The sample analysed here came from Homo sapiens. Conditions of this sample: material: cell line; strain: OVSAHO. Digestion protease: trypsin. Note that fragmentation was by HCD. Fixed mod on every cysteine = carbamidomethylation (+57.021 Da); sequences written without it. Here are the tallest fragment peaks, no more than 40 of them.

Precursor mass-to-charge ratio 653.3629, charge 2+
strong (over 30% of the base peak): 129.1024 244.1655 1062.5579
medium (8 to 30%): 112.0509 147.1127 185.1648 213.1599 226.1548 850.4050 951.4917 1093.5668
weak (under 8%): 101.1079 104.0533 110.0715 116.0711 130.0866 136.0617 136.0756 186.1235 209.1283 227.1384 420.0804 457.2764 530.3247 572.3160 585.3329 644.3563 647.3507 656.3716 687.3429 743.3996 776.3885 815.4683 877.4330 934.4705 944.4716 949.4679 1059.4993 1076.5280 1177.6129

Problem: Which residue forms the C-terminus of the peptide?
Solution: It is lysine (K).

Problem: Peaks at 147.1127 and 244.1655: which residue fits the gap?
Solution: Here the gap is 97.0528, a match for proline (P) with its residue mass of 97.0528.

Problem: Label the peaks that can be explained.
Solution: 244.17: y2; 1062.56: b9; 129.10: y1-H2O; 226.15: y2-H2O; 185.16: a2; 147.11: y1; 213.16: b2; 1093.57: y9; 136.08: imm(Y); 130.09: y1-NH3; 934.47: b8; 101.11: imm(K); 776.39: b6; 1076.53: y9-NH3; 877.43: b7; 186.12: internal GK; 815.47: y7; 530.32: y5; 227.14: y2-NH3; 644.36: precursor-H2O 2+; 647.35: b5

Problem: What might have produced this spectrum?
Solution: LVYDRETGKPK
Probability correct: 99%

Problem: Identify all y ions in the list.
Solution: y1, y2, y5, y7 and y9.

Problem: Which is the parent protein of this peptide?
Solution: Cleavage stimulation factor subunit 2 (CSTF2, P33240), residues 47 to 57; the same sequence is also encoded elsewhere (other genes: 1).

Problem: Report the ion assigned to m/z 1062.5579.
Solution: m/z 1062.5579: b9, the first 9 residues (LVYDRETGK), charge 1+.